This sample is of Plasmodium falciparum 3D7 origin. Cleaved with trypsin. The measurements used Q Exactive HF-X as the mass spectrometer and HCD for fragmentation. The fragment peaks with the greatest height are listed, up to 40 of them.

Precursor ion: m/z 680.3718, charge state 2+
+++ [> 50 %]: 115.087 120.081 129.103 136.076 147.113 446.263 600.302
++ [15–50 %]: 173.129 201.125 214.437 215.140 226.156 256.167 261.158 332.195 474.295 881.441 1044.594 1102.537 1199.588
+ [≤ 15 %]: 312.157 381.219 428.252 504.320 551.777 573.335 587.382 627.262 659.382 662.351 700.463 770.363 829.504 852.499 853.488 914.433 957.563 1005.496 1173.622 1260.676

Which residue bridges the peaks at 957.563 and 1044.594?
The observed gap, 87.031, agrees with the residue mass of serine (S), 87.032.

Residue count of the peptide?
12 residues.

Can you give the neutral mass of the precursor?
With 1.00728 as the proton mass, (m/z − 1.00728) × 2 = 1358.729 Da.

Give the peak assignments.
147.113: y1
474.295: y4
587.382: y5
700.463: y6
829.504: y7
957.563: y8
1044.594: y9
1173.622: y10
1260.676: y11
129.103: y1-H2O

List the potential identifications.
VSESQELIDLVK, 99%